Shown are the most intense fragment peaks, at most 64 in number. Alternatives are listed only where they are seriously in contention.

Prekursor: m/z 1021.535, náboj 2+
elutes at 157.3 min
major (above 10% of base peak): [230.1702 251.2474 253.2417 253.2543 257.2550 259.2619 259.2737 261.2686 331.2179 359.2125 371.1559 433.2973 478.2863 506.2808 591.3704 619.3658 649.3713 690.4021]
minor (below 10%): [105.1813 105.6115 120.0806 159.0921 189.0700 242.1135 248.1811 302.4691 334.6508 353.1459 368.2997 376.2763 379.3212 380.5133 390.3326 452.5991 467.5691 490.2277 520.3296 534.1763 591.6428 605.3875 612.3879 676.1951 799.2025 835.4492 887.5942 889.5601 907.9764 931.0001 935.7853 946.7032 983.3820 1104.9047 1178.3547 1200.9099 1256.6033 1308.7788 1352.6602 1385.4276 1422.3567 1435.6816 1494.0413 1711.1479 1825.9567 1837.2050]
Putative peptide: [TMT6plex]-EFLAPGSEFWESGK[TMT6plex] (confidence 0.99)
Mods: a TMT 6/10/11-plex tag on the N-terminus and a TMT 6/10/11-plex tag on K14
Calculated mass: 2041.0562 Da
Intensity explained: 41%
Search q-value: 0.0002
Stretches of unproven order: P5-F9
Ions assigned: 120.0806 = immonium F, 159.0921 = immonium W, 230.1702 = cleaved tag, 242.1135 = int. PGS, 331.2179 = a1, 359.2125 = b1, 371.1559 = int. PGSE, 376.2763 = y1, 433.2973 = y2, 478.2863 = a2, 506.2808 = b2, 520.3296 = y3, 591.3704 = a3, 619.3658 = b3, 649.3713 = y4, 690.4021 = b4, 835.4492 = y5, 1352.6602 = y10

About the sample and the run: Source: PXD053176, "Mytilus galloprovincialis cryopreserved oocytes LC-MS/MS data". Organism: Mytilus galloprovincialis. Sample details: material: oocytes; multiplexed conditions: seawater control, DMSO 1.5 M, ethylene glycol 1.5 M, each cryoprotectant with flash freezing or monitored slow freezing; fraction: 5. The proteins were cleaved with trypsin. Acquisition was done on LTQ Orbitrap Elite.